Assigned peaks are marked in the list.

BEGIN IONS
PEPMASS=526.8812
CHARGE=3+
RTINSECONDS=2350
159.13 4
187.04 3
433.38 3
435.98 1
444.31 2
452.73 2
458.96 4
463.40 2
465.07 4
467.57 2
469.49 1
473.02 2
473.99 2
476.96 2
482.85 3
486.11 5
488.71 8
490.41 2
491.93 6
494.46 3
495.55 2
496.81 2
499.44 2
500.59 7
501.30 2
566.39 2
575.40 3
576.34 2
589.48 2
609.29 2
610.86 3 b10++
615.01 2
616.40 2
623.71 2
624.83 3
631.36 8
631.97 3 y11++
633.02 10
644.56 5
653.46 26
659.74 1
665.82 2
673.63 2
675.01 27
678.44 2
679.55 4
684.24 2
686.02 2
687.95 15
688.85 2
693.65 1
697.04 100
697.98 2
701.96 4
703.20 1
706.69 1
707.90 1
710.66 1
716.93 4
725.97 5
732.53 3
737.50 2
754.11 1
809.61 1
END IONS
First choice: YDLDFKSPTDPSR with a calcium ion in place of two protons (+37.947 Da) (unlocalised)
Match confidence: 0.40
Measured neutral mass: 1577.622 Da

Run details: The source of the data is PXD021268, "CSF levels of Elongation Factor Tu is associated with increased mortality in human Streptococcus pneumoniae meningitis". Species: Homo sapiens. Experimental condition: material: cerebrospinal fluid; clinical group: pneumococcal meningitis; time: hospital admission, before antibiotics. The protease here was trypsin. Recorded with CID fragmentation (instrument: LTQ Orbitrap). Fragment m/z values are accurate only to about 0.5.